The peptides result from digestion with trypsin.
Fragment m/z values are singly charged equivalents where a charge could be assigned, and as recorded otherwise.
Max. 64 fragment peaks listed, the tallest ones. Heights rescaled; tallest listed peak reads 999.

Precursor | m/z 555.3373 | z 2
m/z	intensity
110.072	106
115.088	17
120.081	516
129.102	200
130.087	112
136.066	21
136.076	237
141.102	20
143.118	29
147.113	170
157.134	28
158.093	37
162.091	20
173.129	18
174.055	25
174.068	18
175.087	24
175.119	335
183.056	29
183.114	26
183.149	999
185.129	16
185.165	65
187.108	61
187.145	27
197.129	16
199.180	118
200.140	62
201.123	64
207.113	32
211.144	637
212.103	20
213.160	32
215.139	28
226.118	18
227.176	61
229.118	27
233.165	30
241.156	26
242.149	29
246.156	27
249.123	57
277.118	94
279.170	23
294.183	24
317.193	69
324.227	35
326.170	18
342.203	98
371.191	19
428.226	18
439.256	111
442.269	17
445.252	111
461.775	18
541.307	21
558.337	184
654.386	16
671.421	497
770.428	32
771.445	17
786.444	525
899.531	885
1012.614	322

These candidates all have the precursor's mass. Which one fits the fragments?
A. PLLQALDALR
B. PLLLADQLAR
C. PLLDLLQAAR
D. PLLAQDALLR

Selected: C, PLLDLLQAAR.

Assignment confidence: 99%
Fragment annotation: y1-NH3 at 158.093 | y1 at 175.119 | a2 at 183.149 | int(LL-CO) at 199.180 | int(LD-CO) at 201.123 | b2 at 211.144 | int(LL) at 227.176 | int(LD) at 229.118 | int(LQ) at 242.149 | y2 at 246.156 | y3 at 317.193 | b3 at 324.227 | int(LLD) at 342.203 | y4-NH3 at 428.226 | b4 at 439.256 | y4 at 445.252 | y5-NH3 at 541.307 | y5 at 558.337 | y6 at 671.421 | y7 at 786.444 | y8 at 899.531 | y9 at 1012.614